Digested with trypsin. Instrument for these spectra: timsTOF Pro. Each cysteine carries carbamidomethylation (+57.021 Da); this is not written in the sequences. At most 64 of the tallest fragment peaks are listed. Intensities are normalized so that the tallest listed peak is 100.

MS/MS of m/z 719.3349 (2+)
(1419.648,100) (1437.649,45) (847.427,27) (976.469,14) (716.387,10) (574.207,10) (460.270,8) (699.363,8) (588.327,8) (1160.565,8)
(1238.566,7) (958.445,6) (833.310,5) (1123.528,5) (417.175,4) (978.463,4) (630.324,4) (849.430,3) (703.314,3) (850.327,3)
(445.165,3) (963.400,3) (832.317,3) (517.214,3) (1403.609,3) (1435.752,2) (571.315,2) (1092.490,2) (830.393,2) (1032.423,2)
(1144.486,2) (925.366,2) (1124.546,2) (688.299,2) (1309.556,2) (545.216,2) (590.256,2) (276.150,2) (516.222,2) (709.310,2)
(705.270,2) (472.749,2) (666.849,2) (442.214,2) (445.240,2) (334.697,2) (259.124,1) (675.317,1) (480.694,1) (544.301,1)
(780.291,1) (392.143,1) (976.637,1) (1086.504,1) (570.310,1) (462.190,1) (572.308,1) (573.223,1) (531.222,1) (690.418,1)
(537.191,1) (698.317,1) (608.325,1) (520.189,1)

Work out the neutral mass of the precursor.
Using (m/z − 1.00728) × 2, the mass is 1436.655 Da.

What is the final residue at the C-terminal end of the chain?
Residue: lysine (K).

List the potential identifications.
QADFEMQQALEK
Match confidence: firm
Also possible: n/a

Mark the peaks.
259.124 y2-NH3; 276.150 y2; 392.143 internal DFE; 445.165 b4-NH3; 460.270 y4; 462.190 b4; 570.310 y5-H2O; 571.315 y5-NH3; 573.223 b5-H2O; 574.207 b5-NH3; 588.327 y5; 699.363 y6-NH3; 716.387 y6; 830.393 y7-NH3; 832.317 b7-H2O; 833.310 b7-NH3; 847.427 y7; 850.327 b7; 958.445 y8-H2O; 976.469 y8; 1123.528 y9; 1144.486 b10-H2O; 1238.566 y10; 1437.649 precursor

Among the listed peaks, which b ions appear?
b4 and b7.

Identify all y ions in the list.
y2, y4, y5, y6, y7, y8, y9 and y10.

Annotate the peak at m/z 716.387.
It is y6 at m/z 716.387: the last 6 residues (QQALEK), charge 1+.